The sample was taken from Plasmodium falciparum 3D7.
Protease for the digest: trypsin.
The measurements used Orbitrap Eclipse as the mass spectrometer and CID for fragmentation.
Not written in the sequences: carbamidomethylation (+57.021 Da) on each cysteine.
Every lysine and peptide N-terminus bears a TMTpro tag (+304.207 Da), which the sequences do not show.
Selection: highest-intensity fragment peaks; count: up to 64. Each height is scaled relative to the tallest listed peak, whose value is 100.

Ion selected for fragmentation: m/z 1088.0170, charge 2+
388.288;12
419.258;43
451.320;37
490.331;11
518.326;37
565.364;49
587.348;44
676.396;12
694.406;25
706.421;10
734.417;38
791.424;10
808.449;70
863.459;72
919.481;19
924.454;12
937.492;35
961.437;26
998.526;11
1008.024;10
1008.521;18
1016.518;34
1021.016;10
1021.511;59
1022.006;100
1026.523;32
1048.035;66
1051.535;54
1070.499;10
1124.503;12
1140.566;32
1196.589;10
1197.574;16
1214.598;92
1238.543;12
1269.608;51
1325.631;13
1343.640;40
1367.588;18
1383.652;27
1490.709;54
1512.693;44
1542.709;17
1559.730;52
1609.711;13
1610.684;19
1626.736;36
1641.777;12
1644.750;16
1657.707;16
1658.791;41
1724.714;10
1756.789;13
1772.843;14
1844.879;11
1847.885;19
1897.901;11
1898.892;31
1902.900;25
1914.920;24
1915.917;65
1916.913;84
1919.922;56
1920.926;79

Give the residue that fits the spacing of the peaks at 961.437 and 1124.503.
A residue mass of 163.063, that of tyrosine (Y), matches the observed gap of 163.066.

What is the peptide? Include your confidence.
NVS(+79.97)FEYNENENK
Assignment confidence: 99%

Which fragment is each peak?
y7 at 1214.60; b5-H3PO4 at 863.46; y4 at 808.45; y9 at 1490.71; y6 at 1051.54; y10-H3PO4 at 1559.73; b8-H3PO4 at 1269.61; y2 at 565.36; b3-H3PO4 at 587.35; b10-H3PO4 at 1512.69; b1 at 419.26; y11-H3PO4 at 1658.79; y8 at 1343.64; b4-H3PO4 at 734.42; b2 at 518.33; y1 at 451.32; b11-H3PO4 at 1626.74; y5 at 937.49; b7-H3PO4 at 1140.57; b6-H3PO4 at 1026.52; b9-H3PO4 at 1383.65; b5 at 961.44; y3 at 694.41; y5-H2O at 919.48; b10 at 1610.68; b8 at 1367.59; y10 at 1657.71; y7-NH3 at 1197.57; y8-H2O at 1325.63; y11 at 1756.79; b6 at 1124.50; y3-H2O at 676.40; b7 at 1238.54; a2 at 490.33; b11 at 1724.71; y4-NH3 at 791.42; y7-H2O at 1196.59

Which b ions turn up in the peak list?
b1, b2, b5, b6, b7, b8, b10 and b11.

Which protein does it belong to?
Ribosome quality control complex subunit 2 (PF3D7_1202600, A0A144A0J9), residues 1919 to 1930.